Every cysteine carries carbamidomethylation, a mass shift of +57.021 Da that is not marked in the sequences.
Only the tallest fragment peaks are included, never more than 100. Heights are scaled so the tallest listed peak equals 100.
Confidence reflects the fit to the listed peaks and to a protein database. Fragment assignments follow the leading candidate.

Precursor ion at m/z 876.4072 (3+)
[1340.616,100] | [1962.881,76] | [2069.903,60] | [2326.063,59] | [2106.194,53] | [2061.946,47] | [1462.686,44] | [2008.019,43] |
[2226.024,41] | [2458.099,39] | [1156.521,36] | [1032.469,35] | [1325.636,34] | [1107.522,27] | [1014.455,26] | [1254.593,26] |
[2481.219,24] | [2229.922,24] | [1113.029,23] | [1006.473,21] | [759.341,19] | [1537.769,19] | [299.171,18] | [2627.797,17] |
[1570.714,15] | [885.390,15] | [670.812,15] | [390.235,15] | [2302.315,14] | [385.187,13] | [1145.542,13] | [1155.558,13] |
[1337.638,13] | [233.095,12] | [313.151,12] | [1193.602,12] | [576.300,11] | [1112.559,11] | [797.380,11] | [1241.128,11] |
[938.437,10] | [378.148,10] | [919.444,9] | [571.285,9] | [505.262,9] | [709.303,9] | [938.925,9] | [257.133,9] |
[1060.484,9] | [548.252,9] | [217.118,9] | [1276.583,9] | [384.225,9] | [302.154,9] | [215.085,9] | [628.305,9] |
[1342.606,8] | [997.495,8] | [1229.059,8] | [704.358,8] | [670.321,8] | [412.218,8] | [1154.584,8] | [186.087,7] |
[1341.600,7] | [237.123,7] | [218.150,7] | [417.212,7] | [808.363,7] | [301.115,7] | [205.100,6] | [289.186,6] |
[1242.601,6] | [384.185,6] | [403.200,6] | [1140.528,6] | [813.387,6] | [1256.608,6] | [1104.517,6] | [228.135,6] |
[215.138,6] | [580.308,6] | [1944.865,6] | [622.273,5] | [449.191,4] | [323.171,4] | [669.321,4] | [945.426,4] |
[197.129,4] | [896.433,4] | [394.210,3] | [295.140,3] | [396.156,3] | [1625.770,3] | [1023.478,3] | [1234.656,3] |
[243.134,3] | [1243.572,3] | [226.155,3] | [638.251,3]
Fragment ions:
mz,ion
1962.881,y18+
2326.063,y21+
2061.946,y19+
1462.686,y14+
1325.636,y13+
1107.522,y11+
1254.593,y12+
1113.029,y20++
1006.473,y10+
390.235,y4+
385.187,b4-H2O+
576.300,y6+
938.437,y17++
378.148,int. MTY-H2O
919.444,y9+
505.262,y5+
548.252,b5-H2O+
302.154,b3+
1229.059,y22++
704.358,y7+
218.150,y2+
289.186,y3+
403.200,b4+
813.387,y15++
1104.517,y20-NH3++
1944.865,y18-H2O+
396.156,int. MTY
1625.770,y15+
Sequences that fit:
1. AVMTYVSSYYHAFTSSQQADTAAK	99%
Error: -0.5 ppm; Explained intensity: 34%; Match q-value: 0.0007; Source protein: Alpha actinin (NEMVEDRAFT_v1g206855, A7S4X0); Position in protein: 233-256; Taxon: Nematostella vectensis; Observed mass: 2626.200 Da; Order not shown by the fragments: A1-V2, S8-Y9, S16-Q17, A23-K24

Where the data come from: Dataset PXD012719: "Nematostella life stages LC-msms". organism=Nematostella vectensis. Peptides were generated by digestion with trypsin. Source instrument: Q Exactive. Charge deconvolution was applied to those fragments whose charge was readable.